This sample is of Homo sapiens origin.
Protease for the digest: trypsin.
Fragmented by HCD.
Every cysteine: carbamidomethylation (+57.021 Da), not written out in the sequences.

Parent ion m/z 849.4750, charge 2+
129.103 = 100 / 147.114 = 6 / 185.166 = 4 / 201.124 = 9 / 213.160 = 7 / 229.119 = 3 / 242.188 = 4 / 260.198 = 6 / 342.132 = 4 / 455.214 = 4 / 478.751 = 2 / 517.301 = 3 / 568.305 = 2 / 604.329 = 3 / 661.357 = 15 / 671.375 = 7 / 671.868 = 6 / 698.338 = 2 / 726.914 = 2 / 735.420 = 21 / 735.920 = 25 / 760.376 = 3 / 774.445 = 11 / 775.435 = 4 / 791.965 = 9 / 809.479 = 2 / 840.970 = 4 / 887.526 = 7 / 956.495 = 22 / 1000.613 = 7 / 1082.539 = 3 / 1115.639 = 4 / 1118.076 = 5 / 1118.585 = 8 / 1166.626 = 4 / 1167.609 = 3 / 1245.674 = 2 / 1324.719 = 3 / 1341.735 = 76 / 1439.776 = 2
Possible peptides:
1. DIKPEN(deam)LLLGSAGELK	firm, 99%
Modifications: deamidation on N6
Calculated monoisotopic mass: 1696.9247 Da
Explained intensity: 81%
Bonds covered: 12 of 15
Protein: Aurora kinase A (AURKA, O14965)
Location: 256-271
Organism: Homo sapiens
Stretches of unproven order: P4-E5, A12-E14
Peaks accounted for:
129.103	y1-H2O
147.114	y1
201.124	a2
229.119	b2
242.188	y2-H2O
260.198	y2
342.132	int PEN(deam)
455.214	int PEN(deam)L
517.301	y5
568.305	int PEN(deam)LL
604.329	y6
661.357	y7
671.375	y13 2+
698.338	b6
726.914	y14-NH3 2+
735.420	y14 2+
735.920	y14 2+ M+1
774.445	y8
791.965	y15 2+
840.970	prec-NH3 2+
887.526	y9
1000.613	y10
1115.639	y11
1324.719	y13-NH3
1341.735	y13